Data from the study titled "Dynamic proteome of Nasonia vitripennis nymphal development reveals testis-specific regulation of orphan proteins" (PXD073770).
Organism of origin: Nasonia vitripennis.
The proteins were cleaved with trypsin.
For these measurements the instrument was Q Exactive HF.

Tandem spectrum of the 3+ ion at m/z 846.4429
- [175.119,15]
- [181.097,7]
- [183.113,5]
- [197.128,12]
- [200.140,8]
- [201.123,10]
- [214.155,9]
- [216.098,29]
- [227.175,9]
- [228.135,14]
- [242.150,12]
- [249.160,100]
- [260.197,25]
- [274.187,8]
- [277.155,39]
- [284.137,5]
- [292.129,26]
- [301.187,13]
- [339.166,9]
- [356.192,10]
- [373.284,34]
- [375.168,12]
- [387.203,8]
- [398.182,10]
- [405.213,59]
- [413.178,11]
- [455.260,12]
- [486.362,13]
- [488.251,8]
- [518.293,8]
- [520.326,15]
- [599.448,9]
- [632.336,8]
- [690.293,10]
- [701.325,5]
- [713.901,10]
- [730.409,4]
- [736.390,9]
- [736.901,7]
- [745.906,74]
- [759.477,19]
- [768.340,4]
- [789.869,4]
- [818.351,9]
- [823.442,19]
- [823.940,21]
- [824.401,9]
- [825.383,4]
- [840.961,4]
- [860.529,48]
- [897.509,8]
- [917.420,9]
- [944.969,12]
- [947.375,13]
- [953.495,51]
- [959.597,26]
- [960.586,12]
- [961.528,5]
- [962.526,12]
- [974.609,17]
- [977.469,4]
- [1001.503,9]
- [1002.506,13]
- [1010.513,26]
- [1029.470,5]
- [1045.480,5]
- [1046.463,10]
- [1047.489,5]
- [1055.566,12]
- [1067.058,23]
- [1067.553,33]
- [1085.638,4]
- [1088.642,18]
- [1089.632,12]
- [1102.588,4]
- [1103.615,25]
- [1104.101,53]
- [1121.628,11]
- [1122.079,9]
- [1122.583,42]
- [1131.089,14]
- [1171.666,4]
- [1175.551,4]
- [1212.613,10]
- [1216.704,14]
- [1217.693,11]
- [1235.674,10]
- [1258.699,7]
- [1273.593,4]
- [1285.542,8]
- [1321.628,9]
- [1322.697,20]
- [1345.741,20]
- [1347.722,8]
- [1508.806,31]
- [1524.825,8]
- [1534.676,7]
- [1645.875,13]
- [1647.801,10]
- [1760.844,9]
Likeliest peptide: LYQLNPYHYEQEVTC[Carbamidomethyl]LILLK
Assignment confidence: firm, 99%
Modifications: carbamidomethylation on C15
Precursor mass error: +1.3 ppm
Share of listed intensity explained: 66%
Cleavages seen: 17 of 19
Protein: Eukaryotic translation initiation factor 3 subunit K (100117980, A0A7M7G7D7)
Species: Nasonia vitripennis
Measured neutral mass: 2536.307 Da
Assignments: int VT-18 at 183.113, int LN-28 at 200.140, int VT at 201.123, int QL-28 at 214.155, int LI at 227.175, int LN at 228.135, int QL at 242.150, a2 at 249.160, y2 at 260.197, b2 at 277.155, int YQ at 292.129, int QLN at 356.192, y3 at 373.284, int NPY at 375.168, b3-18 at 387.203, int PYH at 398.182, b3 at 405.213, y4 at 486.362, int LNPY at 488.251, b4 at 518.293, y5 at 599.448, b5 at 632.336, int PYHYE at 690.293, y12-18^2 at 745.906, y6 at 759.477, b12^2 at 789.869, int PYHYEQ at 818.351, y13^2 at 823.442, y13^2 13C at 823.940, y7 at 860.529, y15-17^2 at 944.969, y15^2 at 953.495, y8 at 959.597, y16-18^2 at 1001.503, y16^2 at 1010.513, y17^2 at 1067.058, y17^2 13C at 1067.553, y9 at 1088.642, y18-18^2 at 1122.079, y18-17^2 at 1122.583, y18^2 at 1131.089, b9-17 at 1175.551, y19^2 at 1212.613, y10 at 1216.704, b10 at 1321.628, y11 at 1345.741, y12 at 1508.806, y13 at 1645.875, b14-18 at 1760.844